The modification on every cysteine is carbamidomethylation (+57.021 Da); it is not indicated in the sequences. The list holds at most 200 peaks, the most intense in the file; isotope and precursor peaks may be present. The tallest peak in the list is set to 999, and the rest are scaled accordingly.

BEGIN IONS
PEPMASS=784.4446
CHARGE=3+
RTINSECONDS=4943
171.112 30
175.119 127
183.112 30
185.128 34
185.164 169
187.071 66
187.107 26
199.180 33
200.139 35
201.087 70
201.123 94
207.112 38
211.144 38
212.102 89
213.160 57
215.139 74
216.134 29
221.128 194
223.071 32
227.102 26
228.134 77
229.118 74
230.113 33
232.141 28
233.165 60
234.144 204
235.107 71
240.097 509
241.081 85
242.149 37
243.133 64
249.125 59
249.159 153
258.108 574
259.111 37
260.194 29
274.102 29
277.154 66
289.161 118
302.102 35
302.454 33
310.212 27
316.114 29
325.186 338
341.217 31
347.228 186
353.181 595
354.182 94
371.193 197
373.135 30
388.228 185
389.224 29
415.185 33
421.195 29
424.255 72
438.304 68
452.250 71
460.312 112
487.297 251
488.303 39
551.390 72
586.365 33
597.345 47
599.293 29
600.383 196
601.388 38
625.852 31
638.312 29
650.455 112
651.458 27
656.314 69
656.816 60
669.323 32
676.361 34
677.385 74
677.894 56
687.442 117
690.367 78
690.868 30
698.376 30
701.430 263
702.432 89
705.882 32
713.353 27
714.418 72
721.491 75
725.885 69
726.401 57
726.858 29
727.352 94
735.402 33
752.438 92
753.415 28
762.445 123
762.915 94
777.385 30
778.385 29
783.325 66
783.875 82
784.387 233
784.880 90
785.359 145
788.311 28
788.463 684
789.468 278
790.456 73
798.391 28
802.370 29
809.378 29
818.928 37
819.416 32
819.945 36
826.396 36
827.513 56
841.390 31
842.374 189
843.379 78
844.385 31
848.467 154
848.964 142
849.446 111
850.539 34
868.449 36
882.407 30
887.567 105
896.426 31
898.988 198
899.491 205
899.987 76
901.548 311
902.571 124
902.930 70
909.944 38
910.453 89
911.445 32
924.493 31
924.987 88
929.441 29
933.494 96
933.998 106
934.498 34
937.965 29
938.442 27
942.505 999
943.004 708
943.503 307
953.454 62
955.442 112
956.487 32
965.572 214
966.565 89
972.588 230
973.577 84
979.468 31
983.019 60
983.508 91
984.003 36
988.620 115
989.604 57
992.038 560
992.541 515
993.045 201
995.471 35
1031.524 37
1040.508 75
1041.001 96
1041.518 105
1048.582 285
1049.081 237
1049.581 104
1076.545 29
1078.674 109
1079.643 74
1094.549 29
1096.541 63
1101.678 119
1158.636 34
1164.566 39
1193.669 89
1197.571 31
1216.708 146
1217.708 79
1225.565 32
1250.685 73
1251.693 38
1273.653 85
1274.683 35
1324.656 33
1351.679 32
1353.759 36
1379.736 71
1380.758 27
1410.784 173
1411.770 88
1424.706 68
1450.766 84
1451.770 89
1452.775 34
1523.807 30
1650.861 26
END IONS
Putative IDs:
1) KPLVIVAEDIDGEALSTLVVNR - very strong
Modified residues: none; Monoisotopic mass: 2350.3108 Da; Mass error: +0.5 ppm; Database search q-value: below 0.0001; Protein: Heat shock protein 60 (100114031, A0A7M7G1E7); Residues whose order the peaks leave open: K1-V4
Marked peaks: [(175.119, "y1"), (289.161, "y2"), (388.228, "y3"), (487.297, "y4"), (600.383, "y5"), (701.430, "y6"), (788.463, "y7"), (901.548, "y8"), (972.588, "y9"), (1158.636, "y11"), (1273.653, "y12"), (438.304, "b4"), (551.390, "b5"), (650.455, "b6"), (721.491, "b7"), (850.539, "b8"), (965.572, "b9"), (1193.669, "b11"), (597.345, "b11++"), (1250.685, "b12"), (625.852, "b12++"), (1379.736, "b13"), (690.367, "b13++"), (1450.766, "b14"), (725.885, "b14++"), (1650.861, "b16"), (211.144, "b4-NH3++"), (924.493, "b18-NH3++"), (310.212, "int. PLV"), (316.114, "int. AED"), (373.135, "int. DGEA"), (488.303, "y4 isotope"), (601.388, "y5 isotope"), (651.458, "b6 isotope"), (690.868, "b13++ isotope"), (702.432, "y6 isotope"), (789.468, "y7 isotope"), (1251.693, "b12 isotope"), (1451.770, "b14 isotope"), (1452.775, "b14 2nd isotope")]
Probably co-isolated: EQIVSTGDIGHDLTTVNLLLSK [z=3] - y2 234.144, b2 258.108, y3 347.228, b3 371.193, y4 460.312, y6 687.442, y10 1101.678, y11 1216.708, y13 1410.784

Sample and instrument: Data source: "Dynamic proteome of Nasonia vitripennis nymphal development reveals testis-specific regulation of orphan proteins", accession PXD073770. Species: Nasonia vitripennis. The peptides come from proteins digested with trypsin. Analysis was carried out on Q Exactive HF.